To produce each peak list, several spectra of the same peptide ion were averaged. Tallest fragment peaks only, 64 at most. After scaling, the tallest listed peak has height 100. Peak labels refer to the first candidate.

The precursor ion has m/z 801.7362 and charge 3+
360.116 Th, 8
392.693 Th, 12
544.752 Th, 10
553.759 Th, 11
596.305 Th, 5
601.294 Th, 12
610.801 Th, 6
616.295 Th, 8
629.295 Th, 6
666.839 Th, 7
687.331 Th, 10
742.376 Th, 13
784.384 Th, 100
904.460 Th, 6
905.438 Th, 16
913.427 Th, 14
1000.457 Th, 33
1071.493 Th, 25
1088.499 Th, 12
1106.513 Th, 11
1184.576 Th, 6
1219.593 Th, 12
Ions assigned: 392.693 y7(2+); 544.752 b10-H2O(2+); 553.759 b10(2+); 601.294 b11-H2O(2+); 616.295 y5; 629.295 b5; 666.839 b12(2+); 687.331 y6; 742.376 b6; 784.384 y7; 905.438 b7; 913.427 y8; 1000.457 y9; 1071.493 y10; 1088.499 b10-H2O; 1106.513 b10; 1184.576 y11; 1219.593 b11
Top candidate: SIYHQLYGGSLLASEPAEQSPR, confident
Chemical formula: C106H163N29O35
Theoretical neutral mass: 2402.1866 Da
Matched intensity: 93%
Order not fixed by the main ion series: S1-Q5, G8-S10, E18-R22

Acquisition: Taxon: Zea mays. Fragmentation = CID.